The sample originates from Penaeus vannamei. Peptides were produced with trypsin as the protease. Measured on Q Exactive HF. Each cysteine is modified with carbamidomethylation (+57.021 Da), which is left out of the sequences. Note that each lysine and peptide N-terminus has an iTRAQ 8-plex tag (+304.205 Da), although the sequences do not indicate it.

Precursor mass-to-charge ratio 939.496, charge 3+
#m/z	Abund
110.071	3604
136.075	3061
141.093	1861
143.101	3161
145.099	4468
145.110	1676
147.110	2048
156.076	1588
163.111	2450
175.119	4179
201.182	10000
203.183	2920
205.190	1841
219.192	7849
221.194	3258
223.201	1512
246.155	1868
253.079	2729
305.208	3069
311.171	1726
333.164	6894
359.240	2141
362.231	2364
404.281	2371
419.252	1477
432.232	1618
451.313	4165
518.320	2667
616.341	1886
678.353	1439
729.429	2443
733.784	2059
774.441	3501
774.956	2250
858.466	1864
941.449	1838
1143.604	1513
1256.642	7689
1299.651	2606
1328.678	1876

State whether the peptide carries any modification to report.
No reportable modification.

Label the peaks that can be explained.
175.119 = y1 +R, 246.155 = y2 +A, 359.240 = y3 +L, 616.341 = y5 +QE, 729.429 = y6 +I, 858.466 = y7 +E, 774.441 = y10²⁺ +EQK, 362.231 = b1 +G, 419.252 = b2 +G, 518.320 = b3 +V, 678.353 = b4 +C

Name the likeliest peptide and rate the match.
GGVCFDLTDEQKEIQELAR
Match probability: 99%

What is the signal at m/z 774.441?
The peak at m/z 774.441 is the ion y10²⁺, which here means the last 10 residues (EQKEIQELAR), charge 2+.

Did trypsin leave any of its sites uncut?
n = 1; after K12.

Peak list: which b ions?
b1, b2, b3 and b4.

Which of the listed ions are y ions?
y1, y2, y3, y5, y6, y7 and y10.